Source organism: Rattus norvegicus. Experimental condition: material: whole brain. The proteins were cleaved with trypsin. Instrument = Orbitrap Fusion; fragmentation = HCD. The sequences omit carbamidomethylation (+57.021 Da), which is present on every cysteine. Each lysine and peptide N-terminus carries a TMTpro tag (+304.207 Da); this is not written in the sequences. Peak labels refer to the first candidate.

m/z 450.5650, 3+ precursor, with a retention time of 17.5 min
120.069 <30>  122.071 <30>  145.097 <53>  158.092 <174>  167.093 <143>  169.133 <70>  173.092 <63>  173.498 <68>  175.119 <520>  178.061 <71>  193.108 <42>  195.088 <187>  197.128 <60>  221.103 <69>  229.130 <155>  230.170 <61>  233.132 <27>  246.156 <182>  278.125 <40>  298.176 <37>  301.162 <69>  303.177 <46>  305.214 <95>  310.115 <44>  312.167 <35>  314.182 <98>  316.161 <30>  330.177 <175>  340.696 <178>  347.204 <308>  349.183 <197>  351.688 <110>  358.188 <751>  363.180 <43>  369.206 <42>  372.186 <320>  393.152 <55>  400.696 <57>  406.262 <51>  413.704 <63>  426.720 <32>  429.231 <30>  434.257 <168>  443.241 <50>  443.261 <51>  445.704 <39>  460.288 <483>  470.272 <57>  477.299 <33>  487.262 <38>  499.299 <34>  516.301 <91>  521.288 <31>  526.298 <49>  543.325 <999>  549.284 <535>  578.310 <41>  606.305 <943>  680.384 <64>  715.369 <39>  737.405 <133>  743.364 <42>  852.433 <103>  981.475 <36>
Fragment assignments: 543.325: y5-CH4SO, 606.305: b3, 549.284: b2, 175.119: y1, 460.288: y4, 372.186: b4++, 347.204: y3, 195.088: GH internal, 246.156: y2, 330.177: y3-NH3, 158.092: y1-NH3, 434.257: b1, 229.130: y2-NH3, 167.093: GH-CO internal, 737.405: y7-CH4SO, 852.433: y8-CH4SO, 305.214: intact tag, 680.384: y6-CH4SO, 173.092: TA internal, 145.097: TA-CO internal, 443.261: y4-NH3, 406.262: a1, 310.115: DGH internal, 363.180: b4-H2O++, 743.364: b4, 578.310: a3, 715.369: a4, 445.704: b5++, 521.288: a2, 429.231: precursor-CH4SO+++
Peptide call: EDGHM(+15.99)ITAR [very strong, 99%]
PTMs: oxidation on M5
Molecular formula: C49[13C]7H93N15[15N]2O19S
Calculated monoisotopic mass: 1348.6730 Da
Intensity explained: 69%
Bond coverage: 8 of 8
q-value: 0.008
Protein: Mitochondrial amidoxime reducing component 2 (Mtarc2, O88994)
Species: Rattus norvegicus
Residues the ladder does not order: none